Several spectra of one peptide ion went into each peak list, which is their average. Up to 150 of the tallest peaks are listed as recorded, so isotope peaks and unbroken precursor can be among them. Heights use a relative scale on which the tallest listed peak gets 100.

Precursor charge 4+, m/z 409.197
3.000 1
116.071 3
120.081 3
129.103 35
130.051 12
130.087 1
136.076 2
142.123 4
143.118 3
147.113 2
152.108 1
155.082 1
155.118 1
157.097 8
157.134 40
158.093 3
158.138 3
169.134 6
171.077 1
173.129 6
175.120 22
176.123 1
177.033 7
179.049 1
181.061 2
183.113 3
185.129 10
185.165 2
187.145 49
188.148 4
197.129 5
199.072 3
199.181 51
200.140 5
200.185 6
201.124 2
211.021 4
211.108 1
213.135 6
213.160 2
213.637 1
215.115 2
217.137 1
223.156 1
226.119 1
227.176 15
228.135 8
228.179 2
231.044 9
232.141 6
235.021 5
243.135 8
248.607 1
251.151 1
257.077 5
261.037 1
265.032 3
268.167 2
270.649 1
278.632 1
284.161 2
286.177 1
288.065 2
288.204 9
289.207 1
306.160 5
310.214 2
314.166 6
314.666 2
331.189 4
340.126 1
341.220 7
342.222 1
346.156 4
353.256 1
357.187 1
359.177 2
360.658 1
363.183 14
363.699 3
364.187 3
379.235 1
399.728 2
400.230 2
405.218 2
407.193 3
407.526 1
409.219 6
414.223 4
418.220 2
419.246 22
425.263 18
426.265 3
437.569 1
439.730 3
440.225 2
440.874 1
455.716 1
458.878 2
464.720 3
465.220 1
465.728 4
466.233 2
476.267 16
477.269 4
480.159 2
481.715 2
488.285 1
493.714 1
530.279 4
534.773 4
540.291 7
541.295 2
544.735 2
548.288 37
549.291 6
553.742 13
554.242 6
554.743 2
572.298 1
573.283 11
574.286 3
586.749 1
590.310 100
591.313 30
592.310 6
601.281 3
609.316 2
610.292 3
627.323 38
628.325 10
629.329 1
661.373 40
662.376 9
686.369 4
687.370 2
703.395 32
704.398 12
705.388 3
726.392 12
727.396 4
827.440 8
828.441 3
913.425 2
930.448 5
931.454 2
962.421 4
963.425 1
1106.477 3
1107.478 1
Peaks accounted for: {"175.120": "y1", "288.204": "y2", "425.263": "y3", "213.135": "y3²⁺", "540.291": "y4", "270.649": "y4²⁺", "627.323": "y5", "314.166": "y5²⁺", "726.392": "y6", "363.699": "y6²⁺", "827.440": "y7", "414.223": "y7²⁺", "185.129": "b2", "286.177": "b3", "158.093": "y1-NH3", "609.316": "y5-H2O", "610.292": "y5-NH3", "405.218": "y7-H2O²⁺", "268.167": "b3-H2O", "157.134": "a2", "340.126": "internal SDH", "158.138": "a2 13C", "176.123": "y1 13C", "213.637": "y3²⁺ 13C", "289.207": "y2 13C", "314.666": "y5²⁺ 13C", "426.265": "y3 13C", "541.295": "y4 13C", "628.325": "y5 13C", "629.329": "y5 13C2", "727.396": "y6 13C", "828.441": "y7 13C"}
Putative peptide: ALTIC[Glutathione]TVSDHIR (0.99)
Modifications: glutathionylation on C5
Calculated mass: 1632.7600 Da
Backbone bonds with an ion: 9 of 11
Order not shown by the fragments: A1-L2, I4-C5

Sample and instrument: Sample from Escherichia coli. Fragmentation method: HCD.